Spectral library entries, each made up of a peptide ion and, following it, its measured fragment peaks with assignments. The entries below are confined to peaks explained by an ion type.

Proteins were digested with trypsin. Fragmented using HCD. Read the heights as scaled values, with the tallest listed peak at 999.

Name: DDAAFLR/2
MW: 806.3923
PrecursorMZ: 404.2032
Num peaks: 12
158.092 181 y1-NH3
175.119 999 y1
203.066 212 a2
231.061 317 b2
271.177 298 y2-NH3
288.202 352 y2
302.101 75 b3
418.246 41 y3-NH3
435.271 333 y3
506.309 450 y4
577.344 487 y5
692.372 205 y6
Reliability: 99%

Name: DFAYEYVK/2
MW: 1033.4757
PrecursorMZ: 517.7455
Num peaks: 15
147.113 96 y1
235.107 999 a2
245.092 28 b2-H2O
246.181 101 y2
263.103 175 b2
265.118 31 YE-CO internal
293.113 154 YE internal
334.141 31 b3
364.150 144 AYE internal
409.243 100 y3
456.177 78 YEY internal
520.278 29 y4-H2O
538.287 72 y4
701.351 146 y5
772.386 301 y6
Reliability: 99%

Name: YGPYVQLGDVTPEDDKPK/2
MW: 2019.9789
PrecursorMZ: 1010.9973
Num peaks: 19
233.128 147 PY-CO internal
244.164 127 y2
261.123 125 PY internal
318.146 241 b3
360.193 135 PYV internal
372.258 122 y3
453.213 431 a4
457.155 116 PEDD internal
481.212 122 b4
580.275 169 b5
585.250 264 PEDDK internal
682.308 150 PEDDKP internal
828.415 504 y7
929.463 171 y8
1028.521 176 y9
1200.592 999 y11
1313.663 869 y12
1424.693 276 y13-NH3
1540.787 178 y14
Reliability: 98%

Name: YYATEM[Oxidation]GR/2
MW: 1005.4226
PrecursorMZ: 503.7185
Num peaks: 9
175.119 71 y1
299.139 975 a2
327.135 184 b2
508.222 59 y4
545.270 254 y5-CH4SO
609.268 247 y5
616.304 999 y6-CH4SO
680.304 601 y6
779.370 288 y7-CH4SO
Reliability: 98%

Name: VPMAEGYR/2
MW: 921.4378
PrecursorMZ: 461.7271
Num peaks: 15
158.092 27 y1-NH3
169.133 112 a2
175.119 174 y1
197.128 267 b2
201.087 30 AE internal
201.105 337 PM-CO internal
229.100 181 PM internal
300.137 69 PMA internal
395.202 176 y3
412.191 625 y7^2
524.245 149 y4
595.283 986 y5
709.303 27 y6-NH3
726.323 999 y6
823.375 359 y7
Reliability: 99%

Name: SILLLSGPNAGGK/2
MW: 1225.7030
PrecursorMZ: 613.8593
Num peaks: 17
147.112 143 y1
173.128 716 a2
201.123 999 b2
261.157 68 y3
296.196 63 b3-H2O
314.207 889 b3
332.193 166 y4
409.283 59 b4-H2O
427.292 253 b4
543.288 300 y6
600.311 660 y7
670.320 63 y8-NH3
687.343 991 y8
782.414 59 y9-H2O
800.427 840 y9
913.504 393 y10
1026.599 138 y11
Reliability: 99%